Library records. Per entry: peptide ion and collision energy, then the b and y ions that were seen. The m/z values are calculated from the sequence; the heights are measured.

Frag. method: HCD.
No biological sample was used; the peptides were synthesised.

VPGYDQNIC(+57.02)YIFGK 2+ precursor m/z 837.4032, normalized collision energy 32
147.113 = 21.00 = y1+
197.128 = 12.00 = b2+
204.134 = 70.02 = y2+
254.150 = 11.00 = b3+
351.203 = 100.00 = y3+
417.213 = 4.00 = b4+
464.287 = 24.00 = y4+
532.240 = 6.00 = b5+
627.350 = 16.00 = y5+
660.299 = 4.00 = b6+
774.342 = 9.00 = b7+
787.381 = 30.00 = y6+
787.869 = 58.98 = y13++
887.426 = 10.00 = b8+
900.465 = 11.00 = y7+
1014.508 = 11.00 = y8+
1047.456 = 8.00 = b9+
1142.566 = 10.00 = y9+
1210.520 = 9.00 = b10+
1257.593 = 13.00 = y10+
1323.604 = 3.00 = b11+
1420.657 = 4.00 = y11+
1477.678 = 14.00 = y12+
1574.731 = 2.00 = y13+

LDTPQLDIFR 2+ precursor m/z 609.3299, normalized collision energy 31
175.119 = 14.00 = y1+
229.118 = 49.00 = b2+
322.187 = 9.00 = y2+
330.166 = 12.00 = b3+
396.224 = 4.00 = y6++
435.271 = 13.00 = y3+
444.751 = 100.00 = y7++
495.274 = 30.00 = y8++
550.298 = 22.00 = y4+
663.382 = 36.01 = y5+
791.441 = 25.00 = y6+
888.494 = 89.99 = y7+
989.541 = 16.00 = y8+
1104.568 = 13.00 = y9+

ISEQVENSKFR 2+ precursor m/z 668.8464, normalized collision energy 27
175.119 = 9.33 = y1+
201.123 = 13.33 = b2+
322.187 = 10.67 = y2+
330.166 = 4.00 = b3+
450.282 = 5.33 = y3+
458.225 = 16.00 = b4+
504.267 = 18.66 = y8++
537.314 = 9.33 = y4+
557.293 = 8.00 = b5+
568.788 = 48.00 = y9++
612.304 = 100.00 = y10++
651.357 = 26.66 = y5+
686.336 = 2.67 = b6+
780.400 = 61.33 = y6+
879.468 = 43.99 = y7+
1007.527 = 20.00 = y8+
1136.569 = 14.66 = y9+
1162.574 = 2.67 = b10+
1223.601 = 10.67 = y10+

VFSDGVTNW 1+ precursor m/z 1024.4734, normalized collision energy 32
205.097 = 18.01 = y1+
247.144 = 46.00 = b2+
319.140 = 40.99 = y2+
334.176 = 18.01 = b3+
420.188 = 35.01 = y3+
449.203 = 24.00 = b4+
506.225 = 100.00 = b5+
605.293 = 27.00 = b6+
706.341 = 25.00 = b7+